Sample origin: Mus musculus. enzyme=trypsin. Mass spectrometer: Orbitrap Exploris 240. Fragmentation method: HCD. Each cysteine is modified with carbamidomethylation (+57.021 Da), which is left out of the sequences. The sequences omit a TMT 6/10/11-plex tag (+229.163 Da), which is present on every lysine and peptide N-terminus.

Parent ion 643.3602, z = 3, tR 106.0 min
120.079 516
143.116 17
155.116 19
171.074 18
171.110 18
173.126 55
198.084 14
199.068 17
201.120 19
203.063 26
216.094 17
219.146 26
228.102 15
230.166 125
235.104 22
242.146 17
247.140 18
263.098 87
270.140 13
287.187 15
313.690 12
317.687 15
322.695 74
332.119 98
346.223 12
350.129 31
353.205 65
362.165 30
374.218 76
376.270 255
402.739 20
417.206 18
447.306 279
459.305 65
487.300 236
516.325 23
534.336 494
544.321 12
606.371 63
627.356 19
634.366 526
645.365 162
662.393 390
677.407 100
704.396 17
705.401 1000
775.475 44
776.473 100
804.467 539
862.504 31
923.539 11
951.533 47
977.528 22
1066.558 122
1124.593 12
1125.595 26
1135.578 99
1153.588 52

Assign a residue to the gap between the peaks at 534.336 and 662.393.
Gap: 128.057 | Match: glutamine (Q) | Residue mass: 128.059

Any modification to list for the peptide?
Nope.

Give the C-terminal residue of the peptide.
Lysine, K.

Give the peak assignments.
705.401 -> b5, 804.467 -> b6, 634.366 -> b4, 120.079 -> imm F, 534.336 -> y3, 662.393 -> y4, 447.306 -> y2, 376.270 -> y1, 487.300 -> b3, 645.365 -> y4-NH3, 230.166 -> intact tag, 1066.558 -> b8, 677.407 -> a5, 776.473 -> a6, 1135.578 -> b9-H2O, 332.119 -> int(FDS-H2O), 263.098 -> int(FD), 374.218 -> b2, 322.695 -> y4-H2O^2+, 459.305 -> a3, 606.371 -> a4, 173.126 -> int(SI-CO), 1153.588 -> b9, 951.533 -> b7, 775.475 -> y5, 350.129 -> int(FDS), 862.504 -> y6, 362.165 -> int(VFD), 1125.595 -> a9, 203.063 -> int(DS), 219.146 -> int(VF-CO), 516.325 -> y3-H2O, 977.528 -> y7, 235.104 -> int(FD-CO), 201.120 -> int(SI), 247.140 -> int(VF), 171.110 -> int(AV), 242.146 -> int(IQ), 143.116 -> int(AV-CO), 216.094 -> int(QS), 287.187 -> b1, 198.084 -> int(QS-H2O), 346.223 -> a2, 1124.593 -> y8, 923.539 -> a7

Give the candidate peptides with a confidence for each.
GSIFAVFDSIQSAK (prob. 99%)

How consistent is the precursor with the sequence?
The calculated m/z is 643.3680, so the error is -12.1 ppm.

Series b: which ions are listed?
b1, b2, b3, b4, b5, b6, b7, b8 and b9.